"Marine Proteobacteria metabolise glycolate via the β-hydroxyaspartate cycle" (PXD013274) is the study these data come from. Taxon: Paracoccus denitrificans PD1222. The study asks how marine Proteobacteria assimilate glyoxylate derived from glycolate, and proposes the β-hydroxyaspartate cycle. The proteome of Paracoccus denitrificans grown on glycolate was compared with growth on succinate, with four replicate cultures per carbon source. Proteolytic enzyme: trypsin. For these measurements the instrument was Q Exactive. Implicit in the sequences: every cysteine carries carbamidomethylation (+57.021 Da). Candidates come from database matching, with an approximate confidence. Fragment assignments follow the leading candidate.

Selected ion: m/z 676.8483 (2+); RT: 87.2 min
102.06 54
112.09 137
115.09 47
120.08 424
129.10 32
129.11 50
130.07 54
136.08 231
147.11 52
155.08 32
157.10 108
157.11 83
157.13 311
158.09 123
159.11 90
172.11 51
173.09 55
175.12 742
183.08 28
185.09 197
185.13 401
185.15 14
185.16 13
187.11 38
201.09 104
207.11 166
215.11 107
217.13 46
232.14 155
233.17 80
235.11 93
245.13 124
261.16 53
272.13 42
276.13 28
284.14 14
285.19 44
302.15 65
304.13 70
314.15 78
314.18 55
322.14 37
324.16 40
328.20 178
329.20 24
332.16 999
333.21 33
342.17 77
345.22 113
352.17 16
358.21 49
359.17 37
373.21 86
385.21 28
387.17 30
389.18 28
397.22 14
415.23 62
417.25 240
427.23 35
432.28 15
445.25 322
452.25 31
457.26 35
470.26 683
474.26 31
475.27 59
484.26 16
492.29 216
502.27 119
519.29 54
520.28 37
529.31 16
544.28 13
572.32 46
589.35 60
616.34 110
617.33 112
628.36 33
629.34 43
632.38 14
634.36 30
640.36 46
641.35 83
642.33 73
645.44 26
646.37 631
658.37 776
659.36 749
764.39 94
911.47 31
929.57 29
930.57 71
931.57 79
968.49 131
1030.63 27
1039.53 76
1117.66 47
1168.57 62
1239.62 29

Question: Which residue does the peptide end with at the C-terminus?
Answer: Lysine [K].

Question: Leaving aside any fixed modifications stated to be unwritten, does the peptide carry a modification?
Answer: No, none.

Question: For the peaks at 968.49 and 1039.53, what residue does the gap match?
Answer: The peaks are 71.04 apart, matching alanine (A) with residue mass 71.04.

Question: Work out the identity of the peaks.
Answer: Imm-E (102.06); Imm-F (120.08); y1-H2O (129.10); y1 (147.11); a2 (157.13); b2 (185.13); int. AEA (272.13); int. AGF (276.13); b3 (314.18); int. PPE (324.16); int. GFF (352.17); y3 (373.21); b4 (385.21); y4-H2O (452.25); y4 (470.26); y5 (617.33); y6 (764.39); y7 (911.47); y8 (968.49); y9 (1039.53); y10 (1168.57); y11 (1239.62)

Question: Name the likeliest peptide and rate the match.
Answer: LAEAGFFFPPEK
Confidence in the match: near certain
Next best: none

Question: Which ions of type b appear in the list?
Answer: b2, b3 and b4.

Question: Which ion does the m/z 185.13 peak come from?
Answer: Ion: b2. m/z: 185.13. Corresponds to the first 2 residues (LA), charge 1+.

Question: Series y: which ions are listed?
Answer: y1, y3, y4, y5, y6, y7, y8, y9, y10 and y11.

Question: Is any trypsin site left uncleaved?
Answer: Zero missed sites.